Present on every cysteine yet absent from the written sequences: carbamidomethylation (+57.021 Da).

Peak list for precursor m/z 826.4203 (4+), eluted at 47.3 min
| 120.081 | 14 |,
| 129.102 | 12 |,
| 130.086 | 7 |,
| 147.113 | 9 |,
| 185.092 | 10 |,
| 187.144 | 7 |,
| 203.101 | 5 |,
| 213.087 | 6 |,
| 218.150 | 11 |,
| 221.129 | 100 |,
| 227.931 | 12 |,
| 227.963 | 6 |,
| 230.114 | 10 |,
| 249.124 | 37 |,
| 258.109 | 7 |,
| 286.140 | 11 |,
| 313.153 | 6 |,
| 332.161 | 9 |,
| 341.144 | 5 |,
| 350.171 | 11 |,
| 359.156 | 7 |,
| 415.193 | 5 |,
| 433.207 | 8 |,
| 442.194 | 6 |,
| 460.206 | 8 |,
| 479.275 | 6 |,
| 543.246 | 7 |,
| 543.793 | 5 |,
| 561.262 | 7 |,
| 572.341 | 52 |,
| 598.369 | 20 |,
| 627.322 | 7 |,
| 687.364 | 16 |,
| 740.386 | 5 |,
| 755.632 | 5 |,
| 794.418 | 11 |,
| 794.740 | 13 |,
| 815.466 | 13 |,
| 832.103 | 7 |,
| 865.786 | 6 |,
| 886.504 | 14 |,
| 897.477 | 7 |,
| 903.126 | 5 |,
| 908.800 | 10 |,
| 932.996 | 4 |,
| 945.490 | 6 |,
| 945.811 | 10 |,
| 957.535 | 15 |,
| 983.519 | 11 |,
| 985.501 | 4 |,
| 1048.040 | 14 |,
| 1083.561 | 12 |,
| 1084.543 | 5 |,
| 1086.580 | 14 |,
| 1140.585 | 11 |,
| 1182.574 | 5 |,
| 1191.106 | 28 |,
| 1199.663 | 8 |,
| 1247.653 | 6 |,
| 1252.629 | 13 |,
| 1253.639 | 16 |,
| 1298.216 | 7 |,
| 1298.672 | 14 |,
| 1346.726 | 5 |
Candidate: TFTTQETITNAETAKEW(kyn)FLEAAKDPSAVAK [probable]
Modified residues: oxidation to kynurenine on W17 | Matched intensity: 74% | Bond coverage: 22 of 29 | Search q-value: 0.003 | Measured neutral mass: 3301.652 Da | Stretches of unproven order: T1-F2, T4-Q5, K15-W17, P25-V28
Assigned peaks:
| 120.081 | 14 | (imm F),
| 129.102 | 12 | (y1-H2O),
| 130.086 | 7 | (y1-NH3),
| 147.113 | 9 | (y1),
| 185.092 | 10 | (int PS),
| 187.144 | 7 | (unassigned),
| 203.101 | 5 | (int TT),
| 213.087 | 6 | (int DP),
| 218.150 | 11 | (y2),
| 221.129 | 100 | (a2),
| 227.931 | 12 | (unassigned),
| 227.963 | 6 | (unassigned),
| 230.114 | 10 | (int TQ),
| 249.124 | 37 | (b2),
| 258.109 | 7 | (int QE),
| 286.140 | 11 | (unassigned),
| 313.153 | 6 | (unassigned),
| 332.161 | 9 | (b3-H2O),
| 341.144 | 5 | (int TQE-H2O),
| 350.171 | 11 | (b3),
| 359.156 | 7 | (int TQE),
| 415.193 | 5 | (unassigned),
| 433.207 | 8 | (b4-H2O),
| 442.194 | 6 | (unassigned),
| 460.206 | 8 | (int TTQE),
| 479.275 | 6 | (y10²⁺),
| 543.246 | 7 | (unassigned),
| 543.793 | 5 | (y11²⁺),
| 561.262 | 7 | (b5-H2O),
| 572.341 | 52 | (y6),
| 598.369 | 20 | (unassigned),
| 627.322 | 7 | (unassigned),
| 687.364 | 16 | (y7),
| 740.386 | 5 | (unassigned),
| 755.632 | 5 | (unassigned),
| 794.418 | 11 | (y22³⁺),
| 794.740 | 13 | (unassigned),
| 815.466 | 13 | (y8),
| 832.103 | 7 | (y23³⁺),
| 865.786 | 6 | (y24³⁺),
| 886.504 | 14 | (y9),
| 897.477 | 7 | (y16²⁺),
| 903.126 | 5 | (unassigned),
| 908.800 | 10 | (y25³⁺),
| 932.996 | 4 | (y17²⁺),
| 945.490 | 6 | (unassigned),
| 945.811 | 10 | (unassigned),
| 957.535 | 15 | (y10),
| 983.519 | 11 | (y18²⁺),
| 985.501 | 4 | (unassigned),
| 1048.040 | 14 | (y19²⁺),
| 1083.561 | 12 | (y20²⁺),
| 1084.543 | 5 | (unassigned),
| 1086.580 | 14 | (y11),
| 1140.585 | 11 | (y21²⁺),
| 1182.574 | 5 | (unassigned),
| 1191.106 | 28 | (y22²⁺),
| 1199.663 | 8 | (y12),
| 1247.653 | 6 | (y23²⁺),
| 1252.629 | 13 | (unassigned),
| 1253.639 | 16 | (unassigned),
| 1298.216 | 7 | (unassigned),
| 1298.672 | 14 | (unassigned),
| 1346.726 | 5 | (y13)

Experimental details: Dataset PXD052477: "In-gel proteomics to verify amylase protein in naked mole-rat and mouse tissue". The study's record names Mus musculus and Heterocephalus glaber. Recorded for this sample: extract: in-gel tryptic digest. Protease used: trypsin. Tandem mass spectra were obtained on Orbitrap Exploris 480 by means of HCD fragmentation.